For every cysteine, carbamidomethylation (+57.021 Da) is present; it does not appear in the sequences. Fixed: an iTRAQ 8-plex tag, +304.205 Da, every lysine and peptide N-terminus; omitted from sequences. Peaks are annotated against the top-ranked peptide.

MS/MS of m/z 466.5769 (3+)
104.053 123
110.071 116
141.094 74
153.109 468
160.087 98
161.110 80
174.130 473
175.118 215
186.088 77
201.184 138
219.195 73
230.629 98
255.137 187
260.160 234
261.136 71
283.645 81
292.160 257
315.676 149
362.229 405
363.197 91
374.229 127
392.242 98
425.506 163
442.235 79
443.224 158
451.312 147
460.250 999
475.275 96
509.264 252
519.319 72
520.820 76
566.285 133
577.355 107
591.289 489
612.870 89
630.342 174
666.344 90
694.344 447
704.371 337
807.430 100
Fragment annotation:
- y1, 175.12
- y3, 363.20
- y4, 460.25
- y4(2+), 230.63
- y5, 591.29
- y6, 704.37
- b1, 362.23
- b2, 509.26
- b3, 566.29
- b4, 694.34
- b5, 807.43
- y4-18, 442.24
- y4-17, 443.22
- internal-GQ, 186.09
- immonium M, 104.05
Suggested sequence: GM[+15.9949]GQIMPTSR
Confidence in the match: 99%
Elemental formula: C50[13C]7H100N17[15N]O18S2
Matched intensity: 52%
Order taken from the database: T8-S9

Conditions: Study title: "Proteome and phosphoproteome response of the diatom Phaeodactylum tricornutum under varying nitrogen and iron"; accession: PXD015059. Source species: Phaeodactylum tricornutum. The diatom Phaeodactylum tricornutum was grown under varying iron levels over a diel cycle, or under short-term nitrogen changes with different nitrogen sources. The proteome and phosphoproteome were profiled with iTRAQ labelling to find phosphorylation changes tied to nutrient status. Trypsin digestion, iTRAQ 8-plex labelling, fractionation, IMAC phosphopeptide enrichment for phospho runs, LC-MS/MS on LTQ Orbitrap Velos or Velos Pro. Conditions of this sample: material: cells. Digest: trypsin. Analysis was carried out on LTQ Orbitrap Velos.